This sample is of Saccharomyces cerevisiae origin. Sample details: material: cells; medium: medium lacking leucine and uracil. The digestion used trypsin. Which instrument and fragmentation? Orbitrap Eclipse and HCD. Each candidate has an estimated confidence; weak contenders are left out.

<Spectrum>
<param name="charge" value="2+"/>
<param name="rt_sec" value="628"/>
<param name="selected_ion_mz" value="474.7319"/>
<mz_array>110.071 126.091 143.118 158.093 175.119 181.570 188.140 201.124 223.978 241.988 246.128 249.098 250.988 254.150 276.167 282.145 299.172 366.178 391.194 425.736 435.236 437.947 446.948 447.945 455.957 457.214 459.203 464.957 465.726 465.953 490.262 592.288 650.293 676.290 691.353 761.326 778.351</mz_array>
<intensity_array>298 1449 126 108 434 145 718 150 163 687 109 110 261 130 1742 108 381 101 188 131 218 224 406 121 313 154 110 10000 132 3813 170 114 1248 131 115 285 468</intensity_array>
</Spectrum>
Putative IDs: {"K[Acetyl]QC[Carbamidomethyl]VDTR": "99%"}
PTMs: acetylation on K1 and carbamidomethylation on C3; Calculated mass: 947.4495 Da; Mass error: -0.2 ppm; Matched intensity: 27%; Bonds covered: 6 of 6; Protein: DNA repair/transcription protein MET18/MMS19 (MET18, P40469); Residues: 1014-1020; Species: Saccharomyces cerevisiae; Observed mass: 947.449 Da
Fragment matches:
m/z 175.12: y1
m/z 276.17: y2
m/z 391.19: y3
m/z 490.26: y4
m/z 650.29: y5
m/z 778.35: y6
m/z 299.17: b2
m/z 459.20: b3
m/z 158.09: y1-NH3
m/z 761.33: y6-NH3
m/z 282.15: b2-NH3
m/z 143.12: a1
m/z 465.73: prec-H2O^2
m/z 126.09: Imm-K(ac)-NH3